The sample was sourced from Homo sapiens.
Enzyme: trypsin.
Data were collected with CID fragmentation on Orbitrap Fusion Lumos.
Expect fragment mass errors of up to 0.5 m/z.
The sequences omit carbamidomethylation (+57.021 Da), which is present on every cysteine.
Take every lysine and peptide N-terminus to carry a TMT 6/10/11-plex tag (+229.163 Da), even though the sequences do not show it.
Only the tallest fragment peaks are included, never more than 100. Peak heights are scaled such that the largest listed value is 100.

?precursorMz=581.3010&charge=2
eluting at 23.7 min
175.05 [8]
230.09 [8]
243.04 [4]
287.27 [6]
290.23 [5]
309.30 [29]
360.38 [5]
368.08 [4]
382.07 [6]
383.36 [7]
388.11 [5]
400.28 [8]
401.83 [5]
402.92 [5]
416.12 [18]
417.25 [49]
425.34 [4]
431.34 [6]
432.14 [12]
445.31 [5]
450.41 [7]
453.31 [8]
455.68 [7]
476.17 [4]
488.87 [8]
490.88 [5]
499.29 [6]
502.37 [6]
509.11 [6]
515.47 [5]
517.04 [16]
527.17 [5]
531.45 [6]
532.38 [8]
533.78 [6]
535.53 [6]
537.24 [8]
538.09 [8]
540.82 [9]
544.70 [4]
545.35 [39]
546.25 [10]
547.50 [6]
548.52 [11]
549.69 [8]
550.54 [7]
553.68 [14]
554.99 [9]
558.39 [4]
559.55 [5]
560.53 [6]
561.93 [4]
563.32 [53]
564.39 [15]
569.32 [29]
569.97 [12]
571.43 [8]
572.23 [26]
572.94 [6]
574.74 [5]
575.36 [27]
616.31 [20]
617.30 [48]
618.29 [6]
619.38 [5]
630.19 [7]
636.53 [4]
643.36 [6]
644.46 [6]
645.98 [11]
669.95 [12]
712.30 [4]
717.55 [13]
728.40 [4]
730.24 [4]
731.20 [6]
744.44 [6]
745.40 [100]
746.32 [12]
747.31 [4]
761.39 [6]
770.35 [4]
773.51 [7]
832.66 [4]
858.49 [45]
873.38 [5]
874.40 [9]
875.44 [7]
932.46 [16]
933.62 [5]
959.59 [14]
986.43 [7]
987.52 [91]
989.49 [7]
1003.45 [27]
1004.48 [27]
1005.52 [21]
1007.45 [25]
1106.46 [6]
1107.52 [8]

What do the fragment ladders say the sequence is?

The precursor ion at m/z 581.3010 carries charge 2+, so its neutral mass is 1160.587 Da.

Stepping through the y ions from the C-terminus, beginning from water plus a proton (19.018):
y1 175.05: +156.03 = R
y3 417.25: +242.20 = a gap (could be E + L/I, or N + Q, in either order)
y5 617.30: +200.05 = a gap (could be A + E, or L/I + S, or T + V, in either order)
Delta mass, final y ion to intact peptide (MH+): 544.29 = a gap (could be E + W, after taking off the terminal +229.16, in either order)

b-ion series, N-terminus onward, starting at 1.007 (a proton):
b1 287.27: +286.26 = G with the terminal +229.16
b2 416.12: +128.85 = E
b3 545.35: +129.23 = E
b4 616.31: +70.96 = A
b5 745.40: +129.09 = E
b6 858.49: +113.09 = L/I
b7 987.52: +129.03 = E
Gap from the last b ion to MH+ - H2O: 156.06 = R

The matched sequence, GEEAELER, has a theoretical mass of 1160.588 Da. The steps do not tell L from I, so the letters chosen there are not shown by the ladders.

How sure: 0.99
Fragment assignments: y1 175.05; b1 287.27; y5^2+ 309.30; y3-NH3 400.28; b2 416.12; y3 417.25; b3 545.35; parent-H2O^2+ 572.23; b4 616.31; y5 617.30; y5 M+1 618.29; b5 745.40; b6 858.49; b7 987.52